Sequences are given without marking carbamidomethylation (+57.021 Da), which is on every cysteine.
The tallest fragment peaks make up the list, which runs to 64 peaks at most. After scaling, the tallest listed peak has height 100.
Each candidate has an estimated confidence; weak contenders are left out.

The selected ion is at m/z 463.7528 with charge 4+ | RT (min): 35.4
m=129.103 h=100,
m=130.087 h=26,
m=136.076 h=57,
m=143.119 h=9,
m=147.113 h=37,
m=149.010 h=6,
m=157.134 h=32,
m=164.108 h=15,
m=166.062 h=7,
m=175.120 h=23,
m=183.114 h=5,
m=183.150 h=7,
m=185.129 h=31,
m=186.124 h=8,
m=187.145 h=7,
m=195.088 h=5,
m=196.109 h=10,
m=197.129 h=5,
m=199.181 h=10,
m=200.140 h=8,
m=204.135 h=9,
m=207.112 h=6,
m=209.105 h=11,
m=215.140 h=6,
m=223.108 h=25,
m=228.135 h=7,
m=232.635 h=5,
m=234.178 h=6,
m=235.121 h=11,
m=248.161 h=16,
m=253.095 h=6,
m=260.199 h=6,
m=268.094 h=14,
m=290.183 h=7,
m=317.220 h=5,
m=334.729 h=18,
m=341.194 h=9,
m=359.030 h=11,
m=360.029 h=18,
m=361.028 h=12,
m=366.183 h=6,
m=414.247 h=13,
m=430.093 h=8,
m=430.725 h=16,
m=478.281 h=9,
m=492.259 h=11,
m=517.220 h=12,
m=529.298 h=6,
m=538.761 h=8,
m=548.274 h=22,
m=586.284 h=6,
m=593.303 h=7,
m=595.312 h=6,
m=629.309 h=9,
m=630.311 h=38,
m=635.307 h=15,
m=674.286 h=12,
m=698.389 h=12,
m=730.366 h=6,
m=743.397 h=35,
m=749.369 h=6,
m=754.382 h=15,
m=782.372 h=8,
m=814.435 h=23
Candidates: {"(+27.99)-TKPHLNIGTIGHVDHGK": 0.30, "anything else": 0.70}
Fragment matches: 129.103 (y1-H2O+); 147.113 (y1+); 130.087 (y1-NH3+); 492.259 (b4+); 341.194 (y3+); 204.135 (y2+); 186.124 (y2-H2O+); 366.183 (y7-H2O++); 749.369 (y7+)

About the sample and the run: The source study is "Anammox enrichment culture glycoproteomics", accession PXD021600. The study covers Candidatus Kuenenia stuttgartensis and Candidatus Brocadia sapporoensis. Proteolytic enzyme: trypsin. For these measurements the instrument was Q Exactive and fragmentation was done by HCD.